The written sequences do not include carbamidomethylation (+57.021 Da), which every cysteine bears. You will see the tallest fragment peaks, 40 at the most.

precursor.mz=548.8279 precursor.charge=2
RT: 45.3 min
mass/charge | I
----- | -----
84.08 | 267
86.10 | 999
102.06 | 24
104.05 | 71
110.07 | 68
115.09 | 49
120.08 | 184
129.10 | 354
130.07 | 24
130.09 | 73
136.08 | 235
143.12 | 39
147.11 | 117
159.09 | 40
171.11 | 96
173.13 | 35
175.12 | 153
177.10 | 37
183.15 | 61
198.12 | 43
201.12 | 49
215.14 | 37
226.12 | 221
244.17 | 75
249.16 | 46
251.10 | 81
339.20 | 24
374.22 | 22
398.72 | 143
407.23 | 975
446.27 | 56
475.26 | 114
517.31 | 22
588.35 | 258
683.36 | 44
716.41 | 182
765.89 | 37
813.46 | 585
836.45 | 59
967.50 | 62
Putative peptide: LGLPQLTQAR, 99%
PTMs: none
Monoisotopic mass: 1095.6400 Da
Error: +1.1 ppm
Share of listed intensity explained: 64%
Bonds covered: 7 of 9
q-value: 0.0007
Protein match: Electron transfer flavoprotein subunit beta (fixA, Q0RDG6)
Protein's organism: Frankia alni
Order not shown by the fragments: L1-G2, Q8-A9
Annotation:
86.10	imm L/I
143.12	a2
171.11	b2
175.12	y1
198.12	int(PQ-CO)
215.14	int(LT)
226.12	int(PQ)
339.20	int(LPQ)
374.22	y3
398.72	y7-NH3 2+
407.23	y7 2+
475.26	y4
588.35	y5
716.41	y6
813.46	y7

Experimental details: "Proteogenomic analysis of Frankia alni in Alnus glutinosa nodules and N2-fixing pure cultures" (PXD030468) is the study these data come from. Source organism: Frankia alni. Sample conditions: strain: ACN14a. Protease: trypsin. The spectra were recorded on Q Exactive HF.